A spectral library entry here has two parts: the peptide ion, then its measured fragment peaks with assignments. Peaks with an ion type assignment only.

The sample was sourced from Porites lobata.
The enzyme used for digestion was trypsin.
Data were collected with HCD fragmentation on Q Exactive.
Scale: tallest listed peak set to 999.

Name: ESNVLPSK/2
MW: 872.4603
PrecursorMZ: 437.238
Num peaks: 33
70.066 129 P immonium
72.081 180 V immonium
84.045 92 E-H2O immonium
84.081 51 K-NH3 immonium
86.097 120 L/I immonium
87.056 154 N immonium
102.055 140 a1
129.102 88 y1-H2O
130.086 46 y1-NH3
147.113 164 y1
183.149 17 int LP-CO
185.092 50 int PS
186.124 105 int NV-CO
189.087 72 a2
199.071 166 b2-H2O
202.082 29 int SN
211.144 42 int LP
214.118 52 int NV
216.134 54 y2-H2O
217.082 32 b2
234.145 189 y2
298.177 15 int LPS
301.151 27 int SNV
313.114 354 b3-H2O
313.187 83 y3-H2O
331.124 30 b3
331.197 999 y3
412.183 166 b4-H2O
426.271 51 y4-H2O
444.282 368 y4
543.350 54 y5
640.363 10 y6-NH3
657.393 36 y6
Chance of being right: 0.99

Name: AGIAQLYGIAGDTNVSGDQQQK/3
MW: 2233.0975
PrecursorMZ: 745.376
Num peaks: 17
242.150 245 b3
244.093 84 int AGD
258.145 86 y2-NH3
275.171 71 y2
313.187 147 b4
334.176 91 int LYG
441.245 103 b5
514.261 70 y4-NH3
531.289 109 y4
554.329 79 b6
703.336 333 y6
717.394 80 b7
774.414 84 b8
790.369 999 y7
887.500 89 b9
889.437 168 y8
1003.483 161 y9
Chance of being right: 0.99